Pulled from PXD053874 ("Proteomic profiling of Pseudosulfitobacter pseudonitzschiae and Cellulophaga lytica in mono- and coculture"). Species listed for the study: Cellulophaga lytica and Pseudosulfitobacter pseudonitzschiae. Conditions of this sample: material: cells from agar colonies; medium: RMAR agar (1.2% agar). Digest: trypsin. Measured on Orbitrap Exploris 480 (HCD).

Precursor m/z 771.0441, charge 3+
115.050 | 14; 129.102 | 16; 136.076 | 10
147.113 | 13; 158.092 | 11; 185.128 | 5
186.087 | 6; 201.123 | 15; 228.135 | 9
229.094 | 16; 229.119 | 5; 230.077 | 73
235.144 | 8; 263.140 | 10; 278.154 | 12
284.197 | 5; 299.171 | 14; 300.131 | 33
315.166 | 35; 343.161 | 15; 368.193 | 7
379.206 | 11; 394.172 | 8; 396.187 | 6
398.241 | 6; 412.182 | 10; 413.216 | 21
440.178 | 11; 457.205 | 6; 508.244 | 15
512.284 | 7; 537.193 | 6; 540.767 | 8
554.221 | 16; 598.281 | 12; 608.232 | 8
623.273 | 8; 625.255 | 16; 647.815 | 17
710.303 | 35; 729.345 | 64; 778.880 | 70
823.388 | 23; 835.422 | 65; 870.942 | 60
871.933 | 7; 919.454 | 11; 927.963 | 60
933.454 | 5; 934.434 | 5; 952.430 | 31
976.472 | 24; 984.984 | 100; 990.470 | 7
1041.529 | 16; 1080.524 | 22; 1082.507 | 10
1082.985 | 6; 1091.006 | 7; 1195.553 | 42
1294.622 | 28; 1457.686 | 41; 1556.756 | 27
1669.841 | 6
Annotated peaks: 147.113 (y1 +K), 278.154 (y2 +M), 379.206 (y3 +T), 508.244 (y4 +E), 623.273 (y5 +D), 710.303 (y6 +S), 823.388 (y7 +I), 952.430 (y8 +E), 1080.524 (y9 +K), 540.767 (y9^2), 1195.553 (y10 +D), 598.281 (y10^2), 1294.622 (y11 +V), 647.815 (y11^2), 1457.686 (y12 +Y), 729.345 (y12^2), 1556.756 (y13 +V), 778.880 (y13^2), 1669.841 (y14 +I), 835.422 (y14^2), 870.942 (y15^2 +A), 927.963 (y16^2 +N), 984.984 (y17^2 +N), 1041.529 (y18^2 +L), 115.050 (b2 +GG), 230.077 (b3 +D), 343.161 (b4 +L), 457.205 (b5 +N), 129.102 (y1-H2O), 919.454 (y16-NH3^2), 976.472 (y17-NH3^2), 440.178 (b5-NH3), 554.221 (b6-NH3), 625.255 (b7-NH3), 315.166 (a4), 158.092 (internal NA-CO), 185.128 (internal AI), 186.087 (internal NA), 201.123 (internal IS), 228.135 (internal LN), 229.094 (internal NN), 229.119 (internal DL), 235.144 (internal VY-CO), 263.140 (internal VY), 284.197 (internal AIV), 299.171 (internal NAI), 300.131 (internal NNA), 398.241 (internal NAIV), 413.216 (internal LNNA), 136.076 (Imm-Y)
Plausible peptides:
#1 GGDLNNAIVYVDKEISDETMK, probability 0.99
Chemical formula: C98H159N25O37S
Theoretical neutral mass: 2310.1049 Da
Precursor mass error: +2.4 ppm
Matched intensity: 92%
Backbone bonds with an ion: 19 of 20
Protein match: Multifunctional fusion protein (fabZ, F0RCQ3)
Position in protein: 212-232
Taxon: Cellulophaga lytica
Measured neutral mass: 2310.110 Da
Residues whose order the peaks leave open: none